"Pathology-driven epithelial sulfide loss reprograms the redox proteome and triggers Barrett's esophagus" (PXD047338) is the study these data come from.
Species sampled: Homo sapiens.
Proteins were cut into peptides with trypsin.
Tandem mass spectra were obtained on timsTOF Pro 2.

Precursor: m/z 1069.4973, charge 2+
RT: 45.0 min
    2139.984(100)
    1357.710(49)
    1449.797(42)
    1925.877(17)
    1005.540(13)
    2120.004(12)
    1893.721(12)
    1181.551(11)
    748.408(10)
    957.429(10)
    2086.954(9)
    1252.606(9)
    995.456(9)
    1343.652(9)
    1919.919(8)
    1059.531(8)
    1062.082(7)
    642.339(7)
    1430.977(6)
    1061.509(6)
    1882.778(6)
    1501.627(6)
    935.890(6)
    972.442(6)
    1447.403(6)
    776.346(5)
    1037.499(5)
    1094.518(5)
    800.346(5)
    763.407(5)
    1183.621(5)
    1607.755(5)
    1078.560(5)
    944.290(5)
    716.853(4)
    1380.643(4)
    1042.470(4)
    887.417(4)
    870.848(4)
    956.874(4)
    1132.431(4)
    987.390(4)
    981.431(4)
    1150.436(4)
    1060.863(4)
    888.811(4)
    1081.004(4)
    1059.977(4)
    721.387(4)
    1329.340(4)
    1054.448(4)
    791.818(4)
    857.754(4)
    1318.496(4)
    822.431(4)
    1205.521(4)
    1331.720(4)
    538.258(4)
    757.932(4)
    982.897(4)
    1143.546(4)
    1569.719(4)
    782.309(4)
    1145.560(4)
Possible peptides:
#1 LVGM[+15.9949]DPEQASVTNQNEYAR (confidence 90%)
Precursor mass error: +2.5 ppm; Order not shown by the fragments: L1-E7, T12-N15, E16-R19
Labelled peaks: y4 at 538.26, b9 at 957.43, y8 at 995.46, y9 at 1094.52, b11 at 1143.55, y10 at 1181.55, y11 at 1252.61, y12 at 1380.64